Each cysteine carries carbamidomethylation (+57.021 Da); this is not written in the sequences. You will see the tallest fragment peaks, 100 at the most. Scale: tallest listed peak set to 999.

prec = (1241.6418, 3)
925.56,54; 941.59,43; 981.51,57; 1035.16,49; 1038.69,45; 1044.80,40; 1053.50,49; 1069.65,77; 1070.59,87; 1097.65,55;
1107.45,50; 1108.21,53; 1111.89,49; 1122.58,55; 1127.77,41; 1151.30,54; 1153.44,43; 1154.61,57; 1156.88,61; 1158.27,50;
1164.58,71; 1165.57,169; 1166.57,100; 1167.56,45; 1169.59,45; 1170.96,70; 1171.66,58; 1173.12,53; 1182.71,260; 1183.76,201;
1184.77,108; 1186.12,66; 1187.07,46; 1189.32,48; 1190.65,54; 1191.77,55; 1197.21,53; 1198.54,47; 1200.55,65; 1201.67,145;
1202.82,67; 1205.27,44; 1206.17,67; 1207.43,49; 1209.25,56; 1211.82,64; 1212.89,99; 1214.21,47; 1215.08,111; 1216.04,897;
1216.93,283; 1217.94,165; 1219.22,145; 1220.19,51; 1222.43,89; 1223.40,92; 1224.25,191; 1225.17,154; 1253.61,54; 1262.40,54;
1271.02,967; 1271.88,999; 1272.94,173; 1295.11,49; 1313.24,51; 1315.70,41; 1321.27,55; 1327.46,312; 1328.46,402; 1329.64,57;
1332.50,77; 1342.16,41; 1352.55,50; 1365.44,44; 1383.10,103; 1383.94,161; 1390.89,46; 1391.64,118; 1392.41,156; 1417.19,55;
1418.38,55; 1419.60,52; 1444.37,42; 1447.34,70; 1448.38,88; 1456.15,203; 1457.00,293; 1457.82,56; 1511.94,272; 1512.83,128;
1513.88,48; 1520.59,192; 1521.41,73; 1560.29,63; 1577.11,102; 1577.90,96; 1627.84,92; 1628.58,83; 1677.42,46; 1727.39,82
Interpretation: VIEQTLQEQLPDDFQTAEYLLEHGLLDLVVPR isolated at M+1 (weak) / VIEQTLQEQ[Deamidated]LPDDFQTAEYLLEHGLLDLVVPR (very weak) / VIEQTLQEQLPDDFQ[Deamidated]TAEYLLEHGLLDLVVPR (very weak)
Deamidation and a 13C precursor both add about 1 Da.
Peak identities (first sequence): b8 941.59; b9 1069.65; b10-NH3 1165.57; b10-NH3 iso1 1166.57; b10 1182.71; b10 iso1 1183.76; y21^2 1222.43; y22^2 1271.02; y23^2 1327.46; b25^2 or y25^2 1456.15

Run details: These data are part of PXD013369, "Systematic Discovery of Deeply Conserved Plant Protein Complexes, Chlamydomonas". The specimen is from Chlamydomonas reinhardtii. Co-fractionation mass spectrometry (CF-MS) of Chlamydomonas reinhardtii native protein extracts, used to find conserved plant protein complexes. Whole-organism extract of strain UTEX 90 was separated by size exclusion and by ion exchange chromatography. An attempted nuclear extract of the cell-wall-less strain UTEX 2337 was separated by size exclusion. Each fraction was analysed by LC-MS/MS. Sample details: run type: fraction series; strain: UTEX 2337 (cell wall-less); material: whole cells; extract: nuclear extract (CelLytic PN kit); method: size exclusion fractionation (BioSep-SEC-s4000), Orbitrap Fusion; fraction: 34. Proteins were subjected to digestion with trypsin. MS2 resolution: low (0.5 m/z tolerance).